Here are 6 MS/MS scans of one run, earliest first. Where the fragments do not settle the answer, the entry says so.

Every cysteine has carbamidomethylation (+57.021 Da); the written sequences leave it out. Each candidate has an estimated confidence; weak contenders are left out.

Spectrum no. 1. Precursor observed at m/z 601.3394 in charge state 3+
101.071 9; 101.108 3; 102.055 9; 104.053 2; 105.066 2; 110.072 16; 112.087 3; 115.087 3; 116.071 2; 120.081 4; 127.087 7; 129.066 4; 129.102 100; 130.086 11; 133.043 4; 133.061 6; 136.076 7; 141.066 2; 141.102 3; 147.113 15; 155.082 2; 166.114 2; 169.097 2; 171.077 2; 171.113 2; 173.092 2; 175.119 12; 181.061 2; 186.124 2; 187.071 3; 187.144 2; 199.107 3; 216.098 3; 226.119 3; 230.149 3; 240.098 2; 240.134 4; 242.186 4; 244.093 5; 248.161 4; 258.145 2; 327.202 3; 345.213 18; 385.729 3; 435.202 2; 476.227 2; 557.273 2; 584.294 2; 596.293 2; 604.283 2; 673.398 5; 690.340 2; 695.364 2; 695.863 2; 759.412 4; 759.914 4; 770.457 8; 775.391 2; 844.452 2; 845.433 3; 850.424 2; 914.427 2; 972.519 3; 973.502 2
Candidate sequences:
  [+43.0058]-LKKTETQEKNTLPTK, fairly high, 90%
Modifications: carbamylation on the N-terminus
Molecular formula: C77H136N22O27
Bonds covered: 5 of 14
Residues whose order the peaks leave open: L1-K2, T4-L12
What each peak is: 101.071: imm. Q; 101.108: imm. K; 102.055: imm. E; 116.071: y2-NH3 2+; 129.102: a1; 130.086: y1-NH3; 147.113: y1; 171.113: internal PT-CO; 199.107: internal PT; 216.098: internal NT; 230.149: y2-H2O; 240.134: internal EK-H2O; 248.161: y2; 258.145: internal EK; 327.202: y3-H2O; 345.213: y3; 695.364: y12 2+; 695.863: y12 2+ isotope; 759.412: y13 2+; 759.914: y13 2+ isotope

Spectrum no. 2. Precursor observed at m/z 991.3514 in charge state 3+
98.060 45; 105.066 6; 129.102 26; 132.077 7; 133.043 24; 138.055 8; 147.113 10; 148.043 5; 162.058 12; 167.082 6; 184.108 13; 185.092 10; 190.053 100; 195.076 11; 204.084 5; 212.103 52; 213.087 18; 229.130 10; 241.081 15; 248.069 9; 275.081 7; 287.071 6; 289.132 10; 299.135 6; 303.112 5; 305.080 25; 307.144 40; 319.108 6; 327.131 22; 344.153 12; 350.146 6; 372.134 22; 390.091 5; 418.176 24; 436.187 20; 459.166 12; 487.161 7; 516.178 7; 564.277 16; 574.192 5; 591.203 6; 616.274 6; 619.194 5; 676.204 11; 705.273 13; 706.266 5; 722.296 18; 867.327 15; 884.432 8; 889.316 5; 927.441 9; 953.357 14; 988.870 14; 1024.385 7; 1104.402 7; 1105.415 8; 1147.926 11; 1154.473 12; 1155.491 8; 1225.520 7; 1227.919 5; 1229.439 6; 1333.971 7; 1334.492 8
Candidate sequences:
  [+42.0106]-M[+15.9949]DPNCSCAAGDSCTCAGSCKCKECK, fairly high, 90%
Modifications: acetylation on the N-terminus and oxidation on M1
Molecular formula: C108H178N36O46S8
Bonds covered: 9 of 24
Residues whose order the peaks leave open: P3-N4, C7-C21
What each peak is: 129.102: y1-H2O; 133.043: imm. C(cam); 147.113: y1; 162.058: a1; 190.053: b1; 241.081: b2-CH4SO; 287.071: b2-H2O; 289.132: y2-H2O; 303.112: internal CAA; 305.080: b2; 307.144: y2; 319.108: internal SCA; 327.131: internal DPN; 372.134: internal PNC; 418.176: y3-H2O; 436.187: y3; 459.166: internal PNCS; 487.161: internal DPNC; 516.178: b4; 564.277: y4; 619.194: internal PNCSC; 676.204: b5; 1105.415: y19 2+; 1334.492: y23 2+

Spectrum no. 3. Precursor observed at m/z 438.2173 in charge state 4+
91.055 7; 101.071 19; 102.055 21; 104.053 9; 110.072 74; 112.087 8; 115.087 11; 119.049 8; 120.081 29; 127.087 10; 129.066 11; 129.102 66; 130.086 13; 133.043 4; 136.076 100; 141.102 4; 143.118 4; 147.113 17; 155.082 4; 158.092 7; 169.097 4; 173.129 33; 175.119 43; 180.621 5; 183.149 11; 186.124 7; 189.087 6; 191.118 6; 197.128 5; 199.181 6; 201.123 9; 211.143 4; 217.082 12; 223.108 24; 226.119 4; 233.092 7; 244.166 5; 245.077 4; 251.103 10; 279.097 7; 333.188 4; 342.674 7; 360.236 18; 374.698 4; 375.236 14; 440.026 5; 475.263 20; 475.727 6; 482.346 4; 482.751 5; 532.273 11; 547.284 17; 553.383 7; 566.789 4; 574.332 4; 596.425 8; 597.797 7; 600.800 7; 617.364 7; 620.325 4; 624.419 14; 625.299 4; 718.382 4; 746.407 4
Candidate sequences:
  YDEPLGKNDGSVN[+0.9840]GKR, fairly high, 90%
Modifications: deamidation on N13
Molecular formula: C73H116N22O28
Bonds covered: 7 of 15
Residues whose order the peaks leave open: Y1-D2, E3-L5, G6-D9, G10-S11, G14-K15
What each peak is: 102.055: imm. E; 112.087: imm. R-NH3; 136.076: imm. Y; 158.092: y1-NH3; 175.119: y1; 180.621: y3 2+; 251.103: a2; 279.097: b2; 360.236: y3; 475.263: y4; 566.789: y11 2+; 574.332: y5; 718.382: y7

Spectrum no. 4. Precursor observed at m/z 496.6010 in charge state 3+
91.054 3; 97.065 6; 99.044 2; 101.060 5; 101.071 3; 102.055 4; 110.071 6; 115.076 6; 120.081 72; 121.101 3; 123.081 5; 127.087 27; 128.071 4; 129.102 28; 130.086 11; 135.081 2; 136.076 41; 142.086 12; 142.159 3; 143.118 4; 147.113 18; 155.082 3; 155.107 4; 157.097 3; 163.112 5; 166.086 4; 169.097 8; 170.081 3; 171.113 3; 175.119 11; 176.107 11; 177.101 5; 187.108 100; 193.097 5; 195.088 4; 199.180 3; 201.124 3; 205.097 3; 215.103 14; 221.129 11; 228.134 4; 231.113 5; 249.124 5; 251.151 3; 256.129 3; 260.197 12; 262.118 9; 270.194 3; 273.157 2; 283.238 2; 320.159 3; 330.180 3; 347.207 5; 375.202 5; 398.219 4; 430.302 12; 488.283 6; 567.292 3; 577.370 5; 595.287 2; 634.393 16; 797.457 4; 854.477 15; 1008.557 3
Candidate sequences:
  [+43.0058]-DVFTKGYGFGLIK, fairly high, 85%
  DVFTK[+43.0058]GYGFGLIK, very low, 15%
Too few site-determining ions to place the modification firmly.
Modifications: carbamylation on the N-terminus
Molecular formula: C71H106N16O19
Bonds covered: 7 of 12
Residues whose order the peaks leave open: D1-K5, G10-L11
What each peak is for the first candidate: 120.081: imm. F; 129.102: y1-H2O; 130.086: y1-NH3; 136.076: imm. Y; 147.113: y1; 260.197: y2; 262.118: internal GFG; 375.202: internal GFGL; 430.302: y4; 577.370: y5; 634.393: y6; 797.457: y7; 854.477: y8

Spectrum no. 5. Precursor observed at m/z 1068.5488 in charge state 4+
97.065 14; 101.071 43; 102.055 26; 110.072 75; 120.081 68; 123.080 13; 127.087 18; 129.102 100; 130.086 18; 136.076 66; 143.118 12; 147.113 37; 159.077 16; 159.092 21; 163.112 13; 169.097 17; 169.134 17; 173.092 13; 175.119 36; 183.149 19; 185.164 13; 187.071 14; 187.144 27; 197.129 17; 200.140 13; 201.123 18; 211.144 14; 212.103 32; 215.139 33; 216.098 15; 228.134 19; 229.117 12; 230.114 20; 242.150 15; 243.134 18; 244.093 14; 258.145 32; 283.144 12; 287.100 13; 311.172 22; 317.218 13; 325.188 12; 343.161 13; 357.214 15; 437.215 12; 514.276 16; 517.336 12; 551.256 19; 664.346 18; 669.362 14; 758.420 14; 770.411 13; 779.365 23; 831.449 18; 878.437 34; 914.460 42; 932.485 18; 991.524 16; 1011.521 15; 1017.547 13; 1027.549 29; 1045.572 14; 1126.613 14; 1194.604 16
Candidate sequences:
  TGVVKEGDQIVGATIYFDN[+0.9840]LQSGEVTQLLNTMGHHTVGLK, very low, 35%
  TGVVKEGDQIVGATIYFDNLQSGEVTQLLNTMGHHTVGLK picked at isotope +1, very low, 25%
  TGVVKEGDQIVGATIYFDNLQ[+0.9840]SGEVTQLLNTMGHHTVGLK, very low, 20%
What each peak is for the first candidate: 101.071: imm. Q; 102.055: imm. E; 110.072: imm. H; 120.081: imm. F; 129.102: y1-H2O; 130.086: y1-NH3; 136.076: imm. Y; 147.113: y1; 159.077: b2; 212.103: internal GAT-H2O; 228.134: internal VGA; 230.114: internal GAT; 258.145: b3; 317.218: y3; 357.214: b4; 514.276: b10 2+; 517.336: y5; 669.362: b14-H2O 2+; 831.449: y8-NH3; 914.460: b9; 1011.521: y19 2+; 1027.549: b10; 1126.613: b11; 1194.604: y11

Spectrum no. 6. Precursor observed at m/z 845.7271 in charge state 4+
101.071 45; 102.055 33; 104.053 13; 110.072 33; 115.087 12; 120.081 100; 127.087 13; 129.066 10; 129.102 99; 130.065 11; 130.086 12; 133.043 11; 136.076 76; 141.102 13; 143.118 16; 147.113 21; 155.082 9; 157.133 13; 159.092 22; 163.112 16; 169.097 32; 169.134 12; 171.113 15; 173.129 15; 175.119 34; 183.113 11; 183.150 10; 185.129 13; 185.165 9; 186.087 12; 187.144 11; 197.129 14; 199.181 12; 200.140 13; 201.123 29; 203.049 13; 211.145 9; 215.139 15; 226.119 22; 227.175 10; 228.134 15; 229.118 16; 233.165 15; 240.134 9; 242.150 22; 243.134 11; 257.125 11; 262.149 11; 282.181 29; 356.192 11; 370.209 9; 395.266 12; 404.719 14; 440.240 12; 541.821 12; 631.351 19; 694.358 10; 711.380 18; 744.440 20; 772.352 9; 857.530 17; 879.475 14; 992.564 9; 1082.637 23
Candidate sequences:
  QVIQQNPALLPALLQQLGQENPQLLQQISR picked at isotope +1, fairly high, 85%
Modifications: none
Molecular formula: C149H252N44O45
Bonds covered: 10 of 29
Residues whose order the peaks leave open: Q1-V2, I3-N6, P7-A8, L10-N21, P22-Q23, Q26-I28
What each peak is: 101.071: a1; 102.055: imm. E; 175.119: y1; 200.140: a2; 228.134: b2; 262.149: y2; 282.181: internal PAL; 370.209: internal IQQ; 395.266: internal PALL; 541.821: y9 2+; 631.351: y5; 694.358: b6-NH3; 711.380: b6; 744.440: y6; 857.530: y7; 879.475: b8; 992.564: b9; 1082.637: y9

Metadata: Sample source (organism): Homo sapiens. The proteins were cleaved with trypsin. Fragmented by HCD.